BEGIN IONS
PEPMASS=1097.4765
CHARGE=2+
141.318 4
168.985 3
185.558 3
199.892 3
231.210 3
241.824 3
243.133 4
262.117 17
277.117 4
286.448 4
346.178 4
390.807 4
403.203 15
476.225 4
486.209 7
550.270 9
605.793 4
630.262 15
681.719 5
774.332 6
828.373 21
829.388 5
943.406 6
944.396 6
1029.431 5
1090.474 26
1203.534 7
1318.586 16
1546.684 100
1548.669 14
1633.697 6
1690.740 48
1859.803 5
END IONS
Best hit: GGAGGGFGSPMDIFDMFFGGGGR (confidence 90%)
Modifications: none
Precursor mass error: -1.1 ppm
Matched intensity: 75%
Bond coverage: 10 of 22
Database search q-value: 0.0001
Protein match: DnaJ homolog subfamily A member 1 (DNAJA1, P31689)
Protein positions: 75-97
Measured neutral mass: 2192.938 Da
Peptide ends: one end was not made by the enzyme
Residues whose order the peaks leave open: G1-F7, P10-M11, D12-I13, M16-F17, G20-R23
Fragment annotation:
m/z 262.117: int. GGF
m/z 346.178: y4
m/z 403.203: y5
m/z 486.209: b7-H2O
m/z 550.270: y6
m/z 630.262: b9-H2O
m/z 828.373: y8
m/z 943.406: y9
m/z 1090.474: y10
m/z 1318.586: y12
m/z 1546.684: y14
m/z 1633.697: y15
m/z 1690.740: y16

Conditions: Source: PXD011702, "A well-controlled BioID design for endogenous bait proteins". The sample material stems from Homo sapiens. Sample conditions: strain: HCT116; material: cells; treatment: doxorubicin and biotin; dose: doxorubicin 1 µM; biotin 50 µM; time: 24 h; medium: McCoy's 5A with dialyzed FBS; extract: streptavidin enrichment of biotinylated proteins. The enzyme used for digestion was trypsin. Mass spectrometer: Q Exactive. Processing: isotope clusters collapsed and converted to charge 1; other peaks left as measured.